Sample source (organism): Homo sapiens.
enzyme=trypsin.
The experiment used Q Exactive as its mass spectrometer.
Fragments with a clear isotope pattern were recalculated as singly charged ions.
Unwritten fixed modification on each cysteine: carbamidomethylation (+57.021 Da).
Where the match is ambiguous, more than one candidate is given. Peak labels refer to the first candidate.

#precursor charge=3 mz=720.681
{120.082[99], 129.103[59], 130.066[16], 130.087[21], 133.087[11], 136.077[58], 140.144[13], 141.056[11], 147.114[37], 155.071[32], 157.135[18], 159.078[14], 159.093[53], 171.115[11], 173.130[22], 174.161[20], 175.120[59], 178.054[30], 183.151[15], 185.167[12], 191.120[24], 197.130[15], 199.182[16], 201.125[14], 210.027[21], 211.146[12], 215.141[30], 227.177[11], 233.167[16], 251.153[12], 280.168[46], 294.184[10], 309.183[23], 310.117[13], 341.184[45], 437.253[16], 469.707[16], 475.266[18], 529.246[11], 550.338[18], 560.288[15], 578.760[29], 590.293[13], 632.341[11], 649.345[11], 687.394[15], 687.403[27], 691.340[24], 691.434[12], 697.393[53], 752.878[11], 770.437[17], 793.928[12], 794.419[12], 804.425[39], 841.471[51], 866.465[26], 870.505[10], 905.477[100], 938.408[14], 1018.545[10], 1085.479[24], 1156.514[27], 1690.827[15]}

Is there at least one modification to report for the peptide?
Yes. To report: oxidation on M13.

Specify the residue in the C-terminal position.
Arginine [R].

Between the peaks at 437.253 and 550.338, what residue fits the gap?
The peaks are 113.085 apart, matching leucine or isoleucine (L/I) with residue mass 113.084.

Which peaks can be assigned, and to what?
175.120 [y1], 437.253 [y3], 550.338 [y4], 687.394 [y5], 905.477 [y7], 310.117 [b3], 938.408 [b8], 469.707 [b8^2], 1085.479 [b9], 1156.514 [b10], 578.760 [b10^2], 770.437 [y6-CH4SO], 841.471 [y7-CH4SO], 120.082 [imm(F)], 136.077 [imm(Y)]

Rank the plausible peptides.
DGHLDRDEFAVAM[Oxidation]HLVYR (confidence 99%)

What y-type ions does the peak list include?
y1, y3, y4, y5 and y7.

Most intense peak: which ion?
The ion y7 gives the peak at m/z 905.477; it corresponds to the last 7 residues (AMHLVYR), charge 1+.

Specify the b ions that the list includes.
b3, b8, b9 and b10.